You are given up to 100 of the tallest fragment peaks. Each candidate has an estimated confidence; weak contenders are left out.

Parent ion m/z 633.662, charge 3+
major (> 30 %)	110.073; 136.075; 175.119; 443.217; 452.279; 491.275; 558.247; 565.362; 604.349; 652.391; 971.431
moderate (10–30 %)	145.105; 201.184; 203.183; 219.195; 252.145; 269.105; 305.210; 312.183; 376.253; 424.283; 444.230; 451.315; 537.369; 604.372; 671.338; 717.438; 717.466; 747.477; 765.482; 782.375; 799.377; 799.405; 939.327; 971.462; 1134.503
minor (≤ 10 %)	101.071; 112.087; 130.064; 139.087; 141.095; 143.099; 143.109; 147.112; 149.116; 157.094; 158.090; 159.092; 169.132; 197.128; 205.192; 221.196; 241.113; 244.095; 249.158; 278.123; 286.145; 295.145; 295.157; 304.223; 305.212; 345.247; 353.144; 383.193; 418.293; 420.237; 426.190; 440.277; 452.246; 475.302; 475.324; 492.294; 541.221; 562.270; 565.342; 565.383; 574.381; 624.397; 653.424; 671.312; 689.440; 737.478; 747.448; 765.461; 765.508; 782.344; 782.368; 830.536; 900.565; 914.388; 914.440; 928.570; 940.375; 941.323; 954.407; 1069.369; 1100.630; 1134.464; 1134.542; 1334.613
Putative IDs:
- [+304.2054]-FLSLYGDQIDMHR (0.99)
Formula: C78[13C]7H131N22[15N]O24S; Calculated monoisotopic mass: 1897.9663 Da; Explained intensity: 51%; Backbone bonds with an ion: 11 of 12; Protein match: Isochorismatase domain-containing protein 1 (ISOC1, A0ABI7Y884); Protein positions: 52-64; Stretches of unproven order: G6-D7
Annotated peaks: 101.071 is imm. Q | 110.073 is imm. H | 112.087 is imm. R-NH3 | 136.075 is imm. Y | 158.090 is y1-NH3 | 175.119 is y1 | 241.113 is internal MH-CO | 244.095 is internal DQ | 269.105 is internal MH | 295.157 is y2-NH3 | 305.212 is cleaved tag | 312.183 is y2 | 424.283 is a1 | 426.190 is y3-NH3 | 443.217 is y3 | 452.279 is b1 | 537.369 is a2 | 541.221 is y4-NH3 | 558.247 is y4 | 565.362 is b2 | 624.397 is a3 | 652.391 is b3 | 671.338 is y5 | 747.477 is b4-H2O | 765.482 is b4 | 782.368 is y6-NH3 | 799.377 is y6 | 954.407 is y8-NH3 | 971.431 is y8 | 1134.503 is y9 | 1334.613 is y11

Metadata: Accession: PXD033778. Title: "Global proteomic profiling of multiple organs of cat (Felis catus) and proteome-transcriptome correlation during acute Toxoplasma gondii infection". The analysed material came from Felis catus. Sample details: time: 7 days post-infection. Proteins were cut into peptides with trypsin. The spectra were recorded on TripleTOF 5600.